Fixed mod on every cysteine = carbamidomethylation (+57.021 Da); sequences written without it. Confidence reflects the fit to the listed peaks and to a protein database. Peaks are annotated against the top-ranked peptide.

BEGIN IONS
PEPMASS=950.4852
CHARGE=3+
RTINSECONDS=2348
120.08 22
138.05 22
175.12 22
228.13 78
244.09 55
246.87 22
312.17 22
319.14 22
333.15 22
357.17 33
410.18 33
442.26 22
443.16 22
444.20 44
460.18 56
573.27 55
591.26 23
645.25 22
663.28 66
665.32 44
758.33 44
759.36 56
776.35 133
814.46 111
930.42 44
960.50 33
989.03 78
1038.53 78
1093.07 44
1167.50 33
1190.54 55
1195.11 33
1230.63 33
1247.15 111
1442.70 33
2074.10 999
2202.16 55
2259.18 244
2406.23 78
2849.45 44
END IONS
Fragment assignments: 175.12 (y1); 228.13 (b2); 244.09 (int NE); 333.15 (int FGQ); 357.17 (b3); 444.20 (b4); 573.27 (b5-H2O); 758.33 (b7-H2O); 776.35 (b7); 814.46 (y14++); 930.42 (b9); 960.50 (y16++); 989.03 (y17++); 1093.07 (y19-NH3++); 1195.11 (y21-NH3++); 1247.15 (y22++); 2074.10 (y18); 2202.16 (y19); 2259.18 (b20); 2406.23 (y21); 2849.45 (prec)
Candidate sequences:
1. INESFGQPGYEPIVFIDRPVSLSER (prob. 90%)
Chemical formula: C129H197N33O40
Precursor mass error: -2.0 ppm
Intensity explained: 77%
Backbone bonds with an ion: 10 of 24
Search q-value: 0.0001
Precursor neutral mass: 2848.434 Da

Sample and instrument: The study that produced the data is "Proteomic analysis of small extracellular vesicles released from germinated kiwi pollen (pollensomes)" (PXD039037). Species sampled: Actinidia chinensis. Sample conditions: material: extracellular vesicles from pollen; treatment: germinated pollen; medium: germination medium (10% sucrose, boric acid, calcium nitrate). For digestion, trypsin was used. MS/MS acquired on TripleTOF 6600.